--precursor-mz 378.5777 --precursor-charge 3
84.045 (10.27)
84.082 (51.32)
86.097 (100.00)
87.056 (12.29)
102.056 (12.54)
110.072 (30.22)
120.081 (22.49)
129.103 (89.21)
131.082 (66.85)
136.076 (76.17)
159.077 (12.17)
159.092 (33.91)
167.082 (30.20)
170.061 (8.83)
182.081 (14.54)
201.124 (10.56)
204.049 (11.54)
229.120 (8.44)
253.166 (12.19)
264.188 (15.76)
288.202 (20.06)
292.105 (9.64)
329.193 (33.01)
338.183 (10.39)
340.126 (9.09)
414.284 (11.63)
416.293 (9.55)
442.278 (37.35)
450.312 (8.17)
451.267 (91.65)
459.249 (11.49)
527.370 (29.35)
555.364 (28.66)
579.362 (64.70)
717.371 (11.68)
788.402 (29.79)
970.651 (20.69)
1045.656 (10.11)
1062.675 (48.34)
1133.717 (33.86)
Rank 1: ATRLLKLRY (prob. 0.99)
Mods: none
Intensity explained: 55%
Backbone bonds with an ion: 7 of 8
Species: Homo sapiens
Order not shown by the fragments: T2-R3
Ion assignments: imm(K-NH3) 84.082 | imm(L/I) 86.097 | imm(Y) 136.076 | y1+ 182.081 | b3+ 329.193 | y2+ 338.183 | a4+ 414.284 | b4+ 442.278 | y3+ 451.267 | a5+ 527.370 | b5+ 555.364 | y4+ 579.362 | y8-NH3+ 1045.656 | y8+ 1062.675 | prec+ 1133.717

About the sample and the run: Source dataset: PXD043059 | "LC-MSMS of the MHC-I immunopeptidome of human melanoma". Sample: Homo sapiens. Sample conditions: extract: MHC class I immunoprecipitated peptides. The analysis was done without digesting the sample with a protease. Acquisition instrument: orbitrap.